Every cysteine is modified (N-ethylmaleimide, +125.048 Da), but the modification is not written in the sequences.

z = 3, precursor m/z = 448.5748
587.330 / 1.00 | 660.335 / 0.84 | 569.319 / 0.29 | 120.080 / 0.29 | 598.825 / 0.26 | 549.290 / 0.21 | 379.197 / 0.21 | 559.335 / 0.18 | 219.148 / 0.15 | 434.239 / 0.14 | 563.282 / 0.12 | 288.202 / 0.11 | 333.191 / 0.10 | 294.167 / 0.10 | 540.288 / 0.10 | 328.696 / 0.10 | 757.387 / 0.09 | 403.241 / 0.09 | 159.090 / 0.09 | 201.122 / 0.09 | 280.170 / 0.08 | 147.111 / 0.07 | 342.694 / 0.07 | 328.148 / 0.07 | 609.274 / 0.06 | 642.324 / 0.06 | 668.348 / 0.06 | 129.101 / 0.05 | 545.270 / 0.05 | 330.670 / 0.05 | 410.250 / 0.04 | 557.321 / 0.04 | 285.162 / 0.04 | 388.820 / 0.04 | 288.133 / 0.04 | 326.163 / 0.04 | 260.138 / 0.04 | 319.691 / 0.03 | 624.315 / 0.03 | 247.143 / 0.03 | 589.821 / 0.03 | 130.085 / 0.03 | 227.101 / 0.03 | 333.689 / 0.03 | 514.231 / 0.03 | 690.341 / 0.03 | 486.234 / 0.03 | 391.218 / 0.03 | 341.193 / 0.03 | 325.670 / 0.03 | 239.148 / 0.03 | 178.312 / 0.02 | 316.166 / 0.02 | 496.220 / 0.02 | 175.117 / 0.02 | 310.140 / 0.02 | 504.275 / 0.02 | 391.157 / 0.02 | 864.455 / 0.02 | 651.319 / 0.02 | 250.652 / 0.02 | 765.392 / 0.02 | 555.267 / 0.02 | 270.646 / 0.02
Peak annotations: 147.111 [y1 +K], 333.191 [y2 +W], 434.239 [y3 +T], 563.282 [y4 +E], 660.335 [y5 +P], 330.670 [y5++], 757.387 [y6 +P], 379.197 [y6++], 549.290 [y9++ +RPS], 598.825 [y10++ +V], 247.143 [b2 +FV], 403.241 [b3 +R], 250.652 [b4++ +P], 587.330 [b5 +S], 294.167 [b5++], 342.694 [b6++ +P], 391.218 [b7++ +P], 129.101 [y1-H2O], 130.085 [y1-NH3], 316.166 [y2-NH3], 545.270 [y4-H2O], 642.324 [y5-H2O], 540.288 [y9-H2O++], 589.821 [y10-H2O++], 569.319 [b5-H2O], 285.162 [b5-H2O++], 333.689 [b6-H2O++], 219.148 [a2], 559.335 [a5], 227.101 [internal PE], 260.138 [internal TW-CO], 288.133 [internal TW], 310.140 [internal PET-H2O], 328.148 [internal PET], 341.193 [internal RPS], 514.231 [internal PETW], 120.080 [imm. F], 159.090 [imm. W]
Peptide call: FVRPSPPETWK
Reliability: very high, 99%
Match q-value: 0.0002

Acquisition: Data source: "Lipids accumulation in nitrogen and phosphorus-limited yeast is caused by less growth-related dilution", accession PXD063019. Organisms in this study: Yarrowia lipolytica and Rhodotorula toruloides. Sample conditions: strain: IFO0880; material: cells; method: label-free data-dependent acquisition, Orbitrap Fusion Lumos. Protein cleavage by trypsin. How were the ions fragmented? By HCD.